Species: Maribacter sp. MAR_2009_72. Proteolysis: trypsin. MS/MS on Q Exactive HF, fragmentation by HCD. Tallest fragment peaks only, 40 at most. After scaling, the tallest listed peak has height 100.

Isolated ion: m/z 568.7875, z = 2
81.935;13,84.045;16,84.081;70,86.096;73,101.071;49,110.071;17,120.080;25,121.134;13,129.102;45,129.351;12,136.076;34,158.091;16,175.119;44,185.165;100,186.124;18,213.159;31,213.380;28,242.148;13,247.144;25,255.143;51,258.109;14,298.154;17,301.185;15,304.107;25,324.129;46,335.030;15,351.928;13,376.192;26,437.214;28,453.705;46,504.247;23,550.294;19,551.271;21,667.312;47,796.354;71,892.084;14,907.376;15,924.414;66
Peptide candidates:
  VLQEYQSNR | 99%
Molecular formula: C48H77N15O17
Calculated mass: 1135.5622 Da
Error: -1.5 ppm
Intensity explained: 56%
Bond coverage: 6 of 8
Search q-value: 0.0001
Precursor neutral mass: 1135.560 Da
Assignments: 84.045 (imm E-H2O) | 86.096 (imm L/I) | 101.071 (imm Q) | 136.076 (imm Y) | 158.091 (y1-NH3) | 175.119 (y1) | 185.165 (a2) | 213.159 (b2) | 242.148 (internal LQ) | 258.109 (internal QE) | 376.192 (y3) | 453.705 (y7-H2O²⁺) | 504.247 (y4) | 667.312 (y5) | 796.354 (y6) | 907.376 (y7-NH3) | 924.414 (y7)